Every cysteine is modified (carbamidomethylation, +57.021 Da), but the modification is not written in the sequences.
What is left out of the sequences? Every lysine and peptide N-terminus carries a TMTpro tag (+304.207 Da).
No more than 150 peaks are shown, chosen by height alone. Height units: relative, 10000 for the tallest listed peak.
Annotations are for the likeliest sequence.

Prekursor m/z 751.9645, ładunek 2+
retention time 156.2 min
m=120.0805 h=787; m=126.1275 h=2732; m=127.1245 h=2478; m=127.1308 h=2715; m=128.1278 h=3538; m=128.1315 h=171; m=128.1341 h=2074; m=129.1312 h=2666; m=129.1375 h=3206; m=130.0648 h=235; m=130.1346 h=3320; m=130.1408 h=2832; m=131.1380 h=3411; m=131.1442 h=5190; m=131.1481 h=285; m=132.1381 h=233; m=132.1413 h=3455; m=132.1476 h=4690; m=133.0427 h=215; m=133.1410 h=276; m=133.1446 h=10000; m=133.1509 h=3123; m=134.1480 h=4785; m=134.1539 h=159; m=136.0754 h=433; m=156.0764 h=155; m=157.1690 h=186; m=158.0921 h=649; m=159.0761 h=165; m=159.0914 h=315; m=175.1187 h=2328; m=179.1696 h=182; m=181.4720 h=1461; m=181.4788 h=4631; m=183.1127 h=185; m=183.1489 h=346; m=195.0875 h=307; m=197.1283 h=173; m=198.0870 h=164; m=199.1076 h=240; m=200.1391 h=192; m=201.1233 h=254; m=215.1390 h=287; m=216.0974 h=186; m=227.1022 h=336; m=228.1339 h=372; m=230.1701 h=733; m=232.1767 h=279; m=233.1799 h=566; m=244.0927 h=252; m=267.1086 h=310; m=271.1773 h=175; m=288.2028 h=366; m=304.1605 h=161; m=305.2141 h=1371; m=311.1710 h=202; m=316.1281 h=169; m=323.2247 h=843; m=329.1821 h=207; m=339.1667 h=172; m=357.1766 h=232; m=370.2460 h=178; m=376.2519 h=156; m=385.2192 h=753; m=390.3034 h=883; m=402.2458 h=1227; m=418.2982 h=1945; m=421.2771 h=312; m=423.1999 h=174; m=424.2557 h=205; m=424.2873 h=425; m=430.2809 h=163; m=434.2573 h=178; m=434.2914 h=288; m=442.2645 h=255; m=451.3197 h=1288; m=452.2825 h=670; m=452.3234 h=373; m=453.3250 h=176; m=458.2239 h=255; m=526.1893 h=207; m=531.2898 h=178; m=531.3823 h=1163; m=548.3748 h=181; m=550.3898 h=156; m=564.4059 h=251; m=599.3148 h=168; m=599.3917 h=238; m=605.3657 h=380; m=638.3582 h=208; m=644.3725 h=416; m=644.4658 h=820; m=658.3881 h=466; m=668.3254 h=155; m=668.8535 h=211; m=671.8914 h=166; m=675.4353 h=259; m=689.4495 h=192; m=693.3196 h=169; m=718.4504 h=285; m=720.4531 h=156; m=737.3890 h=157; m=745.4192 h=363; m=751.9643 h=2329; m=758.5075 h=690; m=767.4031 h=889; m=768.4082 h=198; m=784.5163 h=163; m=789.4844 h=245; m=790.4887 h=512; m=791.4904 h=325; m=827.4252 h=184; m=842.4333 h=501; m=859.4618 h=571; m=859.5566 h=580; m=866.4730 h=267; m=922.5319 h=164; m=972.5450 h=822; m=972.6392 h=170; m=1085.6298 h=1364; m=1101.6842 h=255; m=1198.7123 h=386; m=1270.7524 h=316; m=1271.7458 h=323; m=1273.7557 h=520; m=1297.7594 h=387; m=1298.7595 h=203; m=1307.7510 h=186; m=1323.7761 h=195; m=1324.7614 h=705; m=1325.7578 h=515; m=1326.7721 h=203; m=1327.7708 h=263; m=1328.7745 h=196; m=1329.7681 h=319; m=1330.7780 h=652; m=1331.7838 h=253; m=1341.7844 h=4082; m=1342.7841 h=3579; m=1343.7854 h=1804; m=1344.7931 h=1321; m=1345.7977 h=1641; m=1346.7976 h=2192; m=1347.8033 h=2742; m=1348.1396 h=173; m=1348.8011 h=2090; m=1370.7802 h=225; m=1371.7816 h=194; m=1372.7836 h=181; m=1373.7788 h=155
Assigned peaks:
| m/z | ion |
|---|---|
| 175.12 | y1 |
| 288.20 | y2 |
| 402.25 | y3 |
| 531.29 | y4 |
| 644.37 | y5 |
| 745.42 | y6 |
| 859.46 | y7 |
| 972.55 | y8 |
| 1085.63 | y9 |
| 418.30 | b1 |
| 531.38 | b2 |
| 644.47 | b3 |
| 758.51 | b4 |
| 859.56 | b5 |
| 972.64 | b6 |
| 1101.68 | b7 |
| 158.09 | y1-NH3 |
| 271.18 | y2-NH3 |
| 385.22 | y3-NH3 |
| 842.43 | y7-NH3 |
| 390.30 | a1 |
| 751.96 | precursor^2+ |
| 311.17 | internal LNT-H2O |
| 329.18 | internal LNT |
| 339.17 | internal LEN-H2O |
| 357.18 | internal LEN |
| 442.26 | internal LLNT |
| 458.22 | internal NTLE |
| 305.21 | cleaved tag |
| 126.13 | reporter |
| 127.12 | reporter |
| 127.13 | reporter |
| 128.13 | reporter |
| 128.13 | reporter |
| 128.13 | reporter |
| 129.13 | reporter |
| 129.14 | reporter |
| 130.13 | reporter |
| 130.14 | reporter |
| 131.14 | reporter |
| 131.14 | reporter |
| 131.15 | reporter |
| 132.14 | reporter |
| 132.14 | reporter |
| 132.15 | reporter |
| 133.14 | reporter |
| 133.14 | reporter |
| 133.15 | reporter |
| 134.15 | reporter |
| 134.15 | reporter |
Candidate: LLLNTLENLR, high, 99%
Modifications: only the fixed ones
Chemical formula: C61[13C]7H120N16[15N]2O19
Calculated monoisotopic mass: 1501.9153 Da
Bond coverage: 9 of 9
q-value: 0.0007
Measured neutral mass: 1501.914 Da
Order not shown by the fragments: none

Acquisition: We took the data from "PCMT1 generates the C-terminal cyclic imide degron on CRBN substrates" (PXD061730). Species in the dataset: Homo sapiens and Mus musculus. Sample details: run type: fraction series; material: hippocampus; tmt channels: wild type and Crbn knockout mice (4 each); fraction: 10. The sample was digested using trypsin. Spectra were acquired by HCD fragmentation; the instrument was Orbitrap Eclipse.